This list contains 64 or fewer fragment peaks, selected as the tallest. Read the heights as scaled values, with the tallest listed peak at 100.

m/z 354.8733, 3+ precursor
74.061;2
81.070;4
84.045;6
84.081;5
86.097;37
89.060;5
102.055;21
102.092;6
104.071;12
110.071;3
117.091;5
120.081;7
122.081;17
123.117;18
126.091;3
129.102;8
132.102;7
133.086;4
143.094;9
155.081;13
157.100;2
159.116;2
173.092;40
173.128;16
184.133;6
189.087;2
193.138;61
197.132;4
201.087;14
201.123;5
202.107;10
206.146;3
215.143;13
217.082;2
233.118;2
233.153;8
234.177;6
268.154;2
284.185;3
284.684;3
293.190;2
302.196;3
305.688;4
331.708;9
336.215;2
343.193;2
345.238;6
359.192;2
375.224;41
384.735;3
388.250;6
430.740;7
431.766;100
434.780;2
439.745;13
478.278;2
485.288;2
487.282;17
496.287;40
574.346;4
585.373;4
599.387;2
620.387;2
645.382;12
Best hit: AESIAFRRL
P(correct): 99%
Formula: C47H79N15O13 | Calculated monoisotopic mass: 1061.5982 Da | Precursor mass error: -0.1 ppm | Share of listed intensity explained: 51% | Protein: Unconventional myosin-IXb (MYO9B, Q13459) | Residues: 1901-1909 | Neutral mass: 1061.598 Da | Order not fixed by the main ion series: A5-R8
Matched peaks: 84.05 -> immonium E-H2O, 86.10 -> immonium L/I, 102.06 -> immonium E, 120.08 -> immonium F, 132.10 -> y1, 173.09 -> a2, 173.13 -> internal SI-CO, 189.09 -> internal ES-CO, 201.09 -> b2, 201.12 -> internal SI, 217.08 -> internal ES, 331.71 -> y5^2, 388.25 -> y6^2, 431.77 -> y7^2, 487.28 -> y8-H2O^2, 496.29 -> y8^2, 574.35 -> y4-NH3, 645.38 -> y5-NH3

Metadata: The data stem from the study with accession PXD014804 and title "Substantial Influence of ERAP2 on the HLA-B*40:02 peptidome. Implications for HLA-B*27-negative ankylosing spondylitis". The sample analysed here came from Homo sapiens. The sample: strain: HMy2.C1R transfected with HLA-B*40:02; material: B lymphoblastoid cells; extract: HLA class I-bound peptides (W6/32 immunoaffinity, acid elution). Note that the peptides were measured with no protease digestion. The peptide ions were fragmented by HCD; the mass spectrometer was Q Exactive.